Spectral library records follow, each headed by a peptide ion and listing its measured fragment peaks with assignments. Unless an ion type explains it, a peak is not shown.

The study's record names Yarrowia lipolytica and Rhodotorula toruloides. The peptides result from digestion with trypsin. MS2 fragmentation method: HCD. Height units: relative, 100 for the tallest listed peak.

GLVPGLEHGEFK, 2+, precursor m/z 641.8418
(120.080 : 2) <imm. F>
(129.101 : 2) <y1-H2O+>
(130.085 : 1) <y1-NH3+>
(143.117 : 9) <a2+>
(147.111 : 3) <y1+>
(155.080 : 1) <int PG>
(171.111 : 11) <b2+>
(268.164 : 1) <int PGL>
(270.180 : 6) <b3+>
(294.180 : 5) <y2+>
(397.208 : 2) <int PGLE>
(458.728 : 2) <y8++>
(480.243 : 3) <y4+>
(498.251 : 4) <y9-H2O++>
(507.255 : 100) <y9++>
(534.266 : 3) <int PGLEH>
(556.790 : 10) <y10++>
(591.287 : 2) <int PGLEHG>
(617.303 : 4) <y5+>
(746.345 : 3) <y6+>
(859.428 : 2) <y7+>
(916.450 : 7) <y8+>
(989.497 : 1) <b10+>
(995.491 : 3) <y9-H2O+>
(1013.503 : 75) <y9+>
(1112.572 : 2) <y10+>
P(correct): 99%

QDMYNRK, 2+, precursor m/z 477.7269
(129.102 : 3) <y1-H2O+>
(130.085 : 1) <y1-NH3+>
(136.075 : 15) <imm. Y>
(147.112 : 2) <y1+>
(216.097 : 3) <a2+>
(226.081 : 9) <b2-H2O+>
(227.066 : 5) <b2-NH3+>
(244.092 : 8) <b2+>
(271.151 : 2) <int NR>
(290.663 : 7) <y4++>
(303.213 : 4) <y2+>
(356.184 : 14) <y5++>
(357.123 : 2) <b3-H2O+>
(358.106 : 3) <b3-NH3+>
(375.133 : 3) <b3+>
(395.668 : 3) <b6-H2O++>
(399.246 : 2) <y3-H2O+>
(400.230 : 6) <y3-NH3+>
(404.674 : 29) <b6++>
(413.697 : 5) <y6++>
(417.257 : 19) <y3+>
(434.215 : 1) <int YNR>
(468.721 : 89) <precursor-H2O++>
(469.213 : 100) <precursor-NH3++>
(562.309 : 2) <y4-H2O+>
(563.293 : 7) <y4-NH3+>
(565.253 : 1) <int MYNR>
(580.320 : 30) <y4+>
(694.335 : 3) <y5-NH3+>
(711.360 : 27) <y5+>
(791.314 : 2) <b6-NH3+>
(826.384 : 14) <y6+>
P(correct): 99%

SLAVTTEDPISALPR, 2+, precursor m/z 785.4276
(173.128 : 17) <a2+>
(175.118 : 6) <y1+>
(201.122 : 29) <b2+>
(203.101 : 3) <int TT>
(254.150 : 5) <b3-H2O+>
(272.161 : 57) <b3+>
(343.233 : 5) <a4+>
(371.229 : 14) <b4+>
(373.209 : 4) <int AVTT>
(385.254 : 8) <y3+>
(456.297 : 3) <y4+>
(472.274 : 7) <b5+>
(543.326 : 10) <y5+>
(600.316 : 5) <y11++>
(656.415 : 3) <y6+>
(684.359 : 3) <b7-H2O+>
(753.462 : 57) <y7+>
(817.394 : 3) <b8+>
(868.490 : 35) <y8+>
(997.533 : 30) <y9+>
(1098.582 : 48) <y10+>
(1199.628 : 100) <y11+>
(1298.692 : 18) <b13+>
(1369.730 : 7) <y13+>
P(correct): 99%

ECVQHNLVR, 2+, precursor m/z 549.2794
(110.070 : 5) <imm. H>
(175.118 : 13) <y1+>
(205.063 : 5) <a2+>
(215.048 : 4) <b2-H2O+>
(228.133 : 5) <int VQ>
(233.058 : 10) <b2+>
(274.187 : 5) <y2+>
(314.116 : 5) <b3-H2O+>
(319.690 : 9) <y5++>
(331.143 : 3) <int CVQ>
(332.127 : 4) <b3+>
(375.205 : 10) <y6-NH3++>
(383.719 : 5) <y6++>
(387.271 : 6) <y3+>
(433.253 : 14) <y7++>
(460.186 : 3) <b4+>
(476.242 : 3) <y8-NH3++>
(484.286 : 2) <y4-NH3+>
(484.758 : 12) <y8++>
(501.313 : 24) <y4+>
(540.274 : 100) <precursor-H2O++>
(540.766 : 12) <precursor-NH3++>
(569.250 : 3) <a5+>
(597.247 : 2) <b5+>
(638.373 : 45) <y5+>
(711.286 : 2) <b6+>
(749.404 : 6) <y6-NH3+>
(766.431 : 25) <y6+>
(806.359 : 3) <b7-H2O+>
(824.370 : 2) <b7+>
(865.496 : 6) <y7+>
(905.424 : 2) <b8-H2O+>
(923.441 : 4) <b8+>
P(correct): 99%